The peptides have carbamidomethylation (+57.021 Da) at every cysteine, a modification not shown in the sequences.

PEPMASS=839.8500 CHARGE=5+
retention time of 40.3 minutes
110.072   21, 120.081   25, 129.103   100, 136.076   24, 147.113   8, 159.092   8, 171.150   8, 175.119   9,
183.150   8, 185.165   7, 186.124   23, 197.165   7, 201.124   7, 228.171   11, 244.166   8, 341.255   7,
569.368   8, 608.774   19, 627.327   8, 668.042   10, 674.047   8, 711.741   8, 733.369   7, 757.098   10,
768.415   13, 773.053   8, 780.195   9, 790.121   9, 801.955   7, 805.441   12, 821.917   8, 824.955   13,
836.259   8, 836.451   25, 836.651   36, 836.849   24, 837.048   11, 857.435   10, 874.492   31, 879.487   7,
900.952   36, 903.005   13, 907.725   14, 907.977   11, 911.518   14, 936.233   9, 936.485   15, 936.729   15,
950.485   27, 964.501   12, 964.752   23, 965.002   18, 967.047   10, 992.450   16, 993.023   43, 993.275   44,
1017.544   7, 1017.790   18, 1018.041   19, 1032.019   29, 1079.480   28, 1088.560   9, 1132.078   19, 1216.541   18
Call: KVLLDGVQNPRAEDLVGKSLYVSATVILHSGSDMVQAER
Confidence: 99%
Formula: C182H304N52O59S; Theoretical neutral mass: 4194.2107 Da; Cleavages seen: 19 of 38; Source protein: Complement C3 (C3, P01024); Organism: Homo sapiens; Precursor neutral mass: 4194.214 Da; Stretches of unproven order: K1-V2, L4-D5, G6-D14, T25-L28, G31-D33, M34-E38
Peaks accounted for: 110.07 imm(H), 136.08 imm(Y), 175.12 y1, 186.12 GK internal, 201.12 SL internal, 228.17 b2, 341.26 b3, 569.37 b5, 608.77 y11++, 674.05 b19+++, 711.74 b20+++, 733.37 y6, 768.42 b14++, 821.92 y15++, 824.96 b15++, 836.45 prec-NH3^5, 836.65 prec-NH3^5 isotope, 836.85 prec-NH3^5 2nd isotope, 837.05 prec-NH3^5 3rd isotope, 857.44 y16++, 874.49 b16++, 900.95 y17++, 903.01 b17++, 950.49 y18++, 967.05 b18++, 992.45 y9, 1032.02 y19++, 1079.48 y10, 1088.56 y20++, 1132.08 y21++, 1216.54 y11

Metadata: The sample under study is from Homo sapiens. The digest was prepared with trypsin. Method used for fragmentation: HCD.